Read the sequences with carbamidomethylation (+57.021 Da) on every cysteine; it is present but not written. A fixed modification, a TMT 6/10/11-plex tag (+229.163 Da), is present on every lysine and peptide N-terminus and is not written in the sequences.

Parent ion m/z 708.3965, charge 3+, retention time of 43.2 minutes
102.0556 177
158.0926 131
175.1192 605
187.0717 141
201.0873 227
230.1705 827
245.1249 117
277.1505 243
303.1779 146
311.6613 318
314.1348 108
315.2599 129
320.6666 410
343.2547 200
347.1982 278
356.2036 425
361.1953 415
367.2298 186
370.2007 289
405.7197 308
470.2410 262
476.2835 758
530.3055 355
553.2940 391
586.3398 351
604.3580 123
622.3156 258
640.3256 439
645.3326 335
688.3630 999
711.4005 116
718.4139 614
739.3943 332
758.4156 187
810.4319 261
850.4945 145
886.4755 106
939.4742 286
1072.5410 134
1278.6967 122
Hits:
1) LQDTYKLDPDTISR	0.90
Intensity explained: 41%; Backbone bonds with an ion: 6 of 13; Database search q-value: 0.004; From protein: Prolyl 4-hydroxylase subunit alpha-2 (P4ha2, Q60716); Residues: 141-154; Species: Mus musculus; Precursor neutral mass: 2122.168 Da
Matched peaks:
- 158.0926: y1-NH3
- 175.1192: y1
- 230.1705: cleaved tag
- 245.1249: y2-NH3
- 314.1348: internal PDT
- 315.2599: a1
- 343.2547: b1
- 476.2835: y4
- 586.3398: b3
- 604.3580: b6^2
- 688.3630: y6
- 718.4139: b8^2
Probably co-isolated: HADSVAELGEQIDNLQR (3+, m/z 708.70): y2 303.1779, y4 530.3055, b3 553.2940, b4 640.3256, y5 645.3326, b5 739.3943, y6 758.4156, b6 810.4319, y7 886.4755, b7 939.4742, y9 1072.5410

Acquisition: Derived from Mus musculus. Conditions of this sample: strain: C57BL/6 background; material: tibialis anterior muscle; health: mixed: healthy and Duchenne muscular dystrophy models; multiplexed genotypes: wild type, mdx, mdx52 (3 mice each); fraction: IEF fraction 37. Cleaved with trypsin. Fragmentation was carried out by HCD, with Q Exactive as the instrument.